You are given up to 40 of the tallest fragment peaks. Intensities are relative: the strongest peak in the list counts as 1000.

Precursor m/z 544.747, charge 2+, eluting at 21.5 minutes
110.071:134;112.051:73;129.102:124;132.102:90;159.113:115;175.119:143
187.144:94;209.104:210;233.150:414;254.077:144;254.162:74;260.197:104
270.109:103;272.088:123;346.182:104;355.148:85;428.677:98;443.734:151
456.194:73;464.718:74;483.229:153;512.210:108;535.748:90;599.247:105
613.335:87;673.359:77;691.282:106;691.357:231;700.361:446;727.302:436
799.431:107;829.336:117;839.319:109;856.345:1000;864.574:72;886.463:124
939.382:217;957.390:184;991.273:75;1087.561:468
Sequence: AHSSESQETI
Assignment confidence: confident
Modifications: none | Calculated mass: 1087.4782 Da | Share of listed intensity explained: 47% | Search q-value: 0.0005 | Protein match: Protein Mdm4 (MDM4, O15151) | Organism: Homo sapiens | Measured neutral mass: 1087.479 Da
Fragment matches: 110.071 [immonium H], 132.102 [y1], 209.104 [b2], 233.150 [y2], 355.148 [b7-H2O++], 428.677 [b8++], 512.210 [b5], 599.247 [b6], 727.302 [b7], 839.319 [b8-NH3], 856.345 [b8], 939.382 [b9-H2O], 957.390 [b9]
Probable co-eluting peptide: DSSVSTHDLK (2+), giving 260.197 [y2], 613.335 [y5], 700.361 [y6], 799.431 [y7], 829.336 [b8], 886.463 [y8]

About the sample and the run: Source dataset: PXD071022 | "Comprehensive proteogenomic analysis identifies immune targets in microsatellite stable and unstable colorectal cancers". Taxon: Homo sapiens. Enzyme field: none; sample not digested. Run on Orbitrap Ascend.